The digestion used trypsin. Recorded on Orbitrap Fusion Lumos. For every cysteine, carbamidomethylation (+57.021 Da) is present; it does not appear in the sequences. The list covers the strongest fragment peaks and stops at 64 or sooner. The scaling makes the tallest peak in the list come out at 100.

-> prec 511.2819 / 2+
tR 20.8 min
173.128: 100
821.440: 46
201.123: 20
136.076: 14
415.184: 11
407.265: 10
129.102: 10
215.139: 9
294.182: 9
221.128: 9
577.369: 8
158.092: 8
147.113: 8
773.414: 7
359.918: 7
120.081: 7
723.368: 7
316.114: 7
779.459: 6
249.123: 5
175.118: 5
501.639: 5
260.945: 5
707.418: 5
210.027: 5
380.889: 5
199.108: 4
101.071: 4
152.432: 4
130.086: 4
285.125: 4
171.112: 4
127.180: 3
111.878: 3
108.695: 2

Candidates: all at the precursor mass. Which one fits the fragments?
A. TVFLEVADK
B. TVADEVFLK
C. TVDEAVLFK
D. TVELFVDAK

Answer: C
Compare the matched b and y ions: 3 for A, 4 for B, 6 for C and 3 for D.

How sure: 99%
Fragment assignments: y_1 = 147.113, y_2 = 294.182, y_3 = 407.265, y_5 = 577.369, y_7 = 821.440, b_2 = 201.123, y_1-H2O = 129.102, y_1-NH3 = 130.086, a_2 = 173.128, internal AV = 171.112, internal DEA = 316.114, internal VDEA = 415.184, imm F = 120.081